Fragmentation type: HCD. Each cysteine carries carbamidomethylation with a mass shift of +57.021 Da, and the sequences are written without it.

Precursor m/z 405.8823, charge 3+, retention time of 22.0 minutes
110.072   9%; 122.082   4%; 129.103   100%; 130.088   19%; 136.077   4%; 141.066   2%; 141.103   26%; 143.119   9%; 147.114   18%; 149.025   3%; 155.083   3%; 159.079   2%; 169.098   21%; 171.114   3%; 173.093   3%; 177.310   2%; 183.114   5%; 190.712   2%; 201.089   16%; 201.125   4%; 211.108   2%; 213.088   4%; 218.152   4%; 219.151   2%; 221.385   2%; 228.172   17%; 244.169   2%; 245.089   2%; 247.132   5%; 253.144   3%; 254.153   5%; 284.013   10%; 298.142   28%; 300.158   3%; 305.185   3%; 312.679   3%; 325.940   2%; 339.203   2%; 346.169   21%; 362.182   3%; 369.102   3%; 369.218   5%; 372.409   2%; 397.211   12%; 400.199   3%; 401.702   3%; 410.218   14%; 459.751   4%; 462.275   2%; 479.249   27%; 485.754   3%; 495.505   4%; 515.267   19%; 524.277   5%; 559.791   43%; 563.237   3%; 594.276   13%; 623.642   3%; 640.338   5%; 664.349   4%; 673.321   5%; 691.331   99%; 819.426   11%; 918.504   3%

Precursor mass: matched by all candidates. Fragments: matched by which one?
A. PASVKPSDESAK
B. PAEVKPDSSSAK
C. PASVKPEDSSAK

B
In terms of matched b and y ions, the counts are 6 for A, 16 for B and 6 for C.

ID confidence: firm, 99%
Marked peaks:
129.103 → y1-H2O
691.331 → y7
559.791 → y11^2
298.142 → b3
479.249 → y5
141.103 → a2
169.098 → b2
346.169 → y7^2
515.267 → y10-H2O^2
130.088 → y1-NH3
147.114 → y1
228.172 → internal VK
201.089 → internal AE
410.218 → y8^2
594.276 → y6
397.211 → b4
819.426 → y8
673.321 → y7-H2O
369.218 → a4
524.277 → y10^2
254.153 → b5-H2O^2
459.751 → y9^2
213.088 → internal PD
201.125 → y2-NH3
218.152 → y2
173.093 → internal AE-CO
300.158 → internal AEV
305.185 → y3
401.702 → y8-NH3^2
918.504 → y9
159.079 → internal SA
141.066 → internal SA-H2O